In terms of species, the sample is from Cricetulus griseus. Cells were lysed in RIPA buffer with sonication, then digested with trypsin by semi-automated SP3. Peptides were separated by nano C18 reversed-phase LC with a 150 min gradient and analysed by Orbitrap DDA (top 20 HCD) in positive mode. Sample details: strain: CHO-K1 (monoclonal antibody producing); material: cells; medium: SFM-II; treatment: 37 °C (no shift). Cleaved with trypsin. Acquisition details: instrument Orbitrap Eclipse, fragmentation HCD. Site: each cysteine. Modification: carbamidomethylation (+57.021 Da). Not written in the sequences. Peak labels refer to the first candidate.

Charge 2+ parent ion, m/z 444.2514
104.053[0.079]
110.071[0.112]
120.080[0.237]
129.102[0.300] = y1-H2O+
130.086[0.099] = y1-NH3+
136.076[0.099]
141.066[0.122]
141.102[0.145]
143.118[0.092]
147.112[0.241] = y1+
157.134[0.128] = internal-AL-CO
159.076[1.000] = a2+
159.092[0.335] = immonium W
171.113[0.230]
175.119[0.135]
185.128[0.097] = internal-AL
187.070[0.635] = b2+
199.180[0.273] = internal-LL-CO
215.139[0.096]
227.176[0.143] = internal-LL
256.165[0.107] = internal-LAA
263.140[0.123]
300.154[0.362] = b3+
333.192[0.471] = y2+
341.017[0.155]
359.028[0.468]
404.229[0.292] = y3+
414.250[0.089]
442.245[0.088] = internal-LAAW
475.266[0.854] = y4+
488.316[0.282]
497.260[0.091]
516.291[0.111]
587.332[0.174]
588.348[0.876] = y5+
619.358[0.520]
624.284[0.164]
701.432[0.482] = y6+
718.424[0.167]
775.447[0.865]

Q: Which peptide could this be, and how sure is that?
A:
- DALLAAWK (99%)
Probable second peptide in the scan: IGVMSLIR [z=2] - 171.113 is b2+, 175.119 is y1+, 488.316 is y4+, 619.358 is y5+, 718.424 is y6+, 775.447 is y7+